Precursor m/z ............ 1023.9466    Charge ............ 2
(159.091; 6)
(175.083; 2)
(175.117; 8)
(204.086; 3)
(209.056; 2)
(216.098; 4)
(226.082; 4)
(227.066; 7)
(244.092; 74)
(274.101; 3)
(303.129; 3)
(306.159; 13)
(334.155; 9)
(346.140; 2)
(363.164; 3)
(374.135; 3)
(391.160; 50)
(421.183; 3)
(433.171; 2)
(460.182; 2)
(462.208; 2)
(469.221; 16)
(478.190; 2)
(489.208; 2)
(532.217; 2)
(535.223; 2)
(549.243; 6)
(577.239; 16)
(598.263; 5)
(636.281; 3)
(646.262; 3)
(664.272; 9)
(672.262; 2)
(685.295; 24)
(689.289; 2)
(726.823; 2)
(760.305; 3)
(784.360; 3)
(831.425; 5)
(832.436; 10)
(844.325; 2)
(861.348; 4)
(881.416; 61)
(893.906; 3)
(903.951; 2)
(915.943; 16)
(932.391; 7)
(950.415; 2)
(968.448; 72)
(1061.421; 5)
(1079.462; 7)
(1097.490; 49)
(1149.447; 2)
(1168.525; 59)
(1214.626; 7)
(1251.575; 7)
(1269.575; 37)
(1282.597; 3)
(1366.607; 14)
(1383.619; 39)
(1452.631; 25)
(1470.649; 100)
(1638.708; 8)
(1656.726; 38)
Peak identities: 175.117: y1; 306.159: y2; 469.221: y3; 598.263: y4; 685.295: y5; 784.360: y6; 881.416: y7; 968.448: y8; 1097.490: y9; 549.243: y9++; 1168.525: y10; 1269.575: y11; 1383.619: y12; 1470.649: y13; 1656.726: y14; 244.092: b2; 391.160: b3; 577.239: b4; 664.272: b5; 1251.575: y11-H2O; 1452.631: y13-H2O; 726.823: y13-H2O++; 1638.708: y14-H2O; 226.082: b2-H2O; 227.066: b2-NH3; 374.135: b3-NH3; 646.262: b5-H2O; 760.305: b6-H2O; 861.348: b7-H2O; 932.391: b8-H2O; 1061.421: b9-H2O; 1149.447: b10-NH3; 216.098: a2; 363.164: a3; 303.129: SNT internal; 334.155: FW internal; 421.183: FWS internal; 489.208: WSNT internal; 159.091: imm(W)
Ranked matches:
1) DQFWSNTAESPVSEYMR	almost certain
Modified residues: none
Elemental formula: C89H127N23O31S
Monoisotopic mass: 2045.8789 Da
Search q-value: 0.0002
Order taken from the database: D1-Q2

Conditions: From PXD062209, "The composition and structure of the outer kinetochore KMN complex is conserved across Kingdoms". The sample comes from Arabidopsis thaliana. Sample details: material: cell suspension culture; extract: GSrhino affinity purification, on-bead digest. Enzyme used for proteolysis: trypsin. Note that the instrument was Q Exactive.